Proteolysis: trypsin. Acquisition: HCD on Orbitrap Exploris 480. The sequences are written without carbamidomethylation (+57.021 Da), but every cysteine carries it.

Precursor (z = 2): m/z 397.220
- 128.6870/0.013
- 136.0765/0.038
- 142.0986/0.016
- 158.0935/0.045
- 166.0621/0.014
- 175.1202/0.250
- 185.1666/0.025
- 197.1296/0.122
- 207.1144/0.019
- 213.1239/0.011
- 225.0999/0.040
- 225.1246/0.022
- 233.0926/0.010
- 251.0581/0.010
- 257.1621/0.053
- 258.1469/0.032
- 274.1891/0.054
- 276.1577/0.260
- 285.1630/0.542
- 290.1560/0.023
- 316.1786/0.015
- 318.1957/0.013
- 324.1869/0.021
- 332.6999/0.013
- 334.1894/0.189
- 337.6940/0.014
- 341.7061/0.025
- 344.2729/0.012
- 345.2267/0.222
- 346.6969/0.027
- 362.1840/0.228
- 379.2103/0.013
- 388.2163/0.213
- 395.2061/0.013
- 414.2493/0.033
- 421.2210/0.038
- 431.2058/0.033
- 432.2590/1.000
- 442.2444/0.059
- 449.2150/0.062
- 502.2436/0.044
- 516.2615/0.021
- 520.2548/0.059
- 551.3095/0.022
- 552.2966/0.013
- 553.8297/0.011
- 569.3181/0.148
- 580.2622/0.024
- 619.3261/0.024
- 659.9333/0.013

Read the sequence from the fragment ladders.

The neutral mass of the precursor (m/z 397.220, 2+) is 792.425 Da.

For the y series, read from the C-terminus and start from water plus a proton (19.018):
y1 175.1202: +156.1024 = R
y2 274.1891: +99.0689 = V
y3 345.2267: +71.0376 = A
y4 432.2590: +87.0323 = S
y5 569.3181: +137.0591 = H
MH+ exceeds the last y ion by 224.11, corresponding to residues not identified by this step

b ions: N-terminus first, starting mass one proton (1.007):
b 225.1246: +224.1173 = residues not identified by this step
b 362.1840: +137.0594 = H
b 449.2150: +87.0310 = S
b 520.2548: +71.0398 = A
b 619.3261: +99.0713 = V
Whole peptide (MH+, less water) minus the last b ion: 156.10 = R

Partial sequence: {224.1173}HSAVR.

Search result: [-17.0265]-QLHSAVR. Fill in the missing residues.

224.1173 = [-17.0265]-QL (calculated 224.116)
Whole peptide: calculated 792.424 Da, measured 792.425.

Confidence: 0.99
Interpreted peaks: y1 (175.1202); y2 (274.1891); y3 (345.2267); y4 (432.2590); y5 (569.3181); y5²⁺ (285.1630); y6²⁺ (341.7061); b2 (225.1246); b3 (362.1840); b4 (449.2150); b5 (520.2548); b6 (619.3261); y1-NH3 (158.0935); y2-NH3 (257.1621); y4-H2O (414.2493); y5-H2O (551.3095); y5-NH3 (552.2966); y5-H2O²⁺ (276.1577); y6-H2O²⁺ (332.6999); b2-H2O (207.1144); b4-H2O (431.2058); b5-H2O (502.2436); a2 (197.1296); a3 (334.1894); a4 (421.2210); parent-H2O²⁺ (388.2163); int. HS (225.0999); int. SAV (258.1469); int. HSAV (395.2061)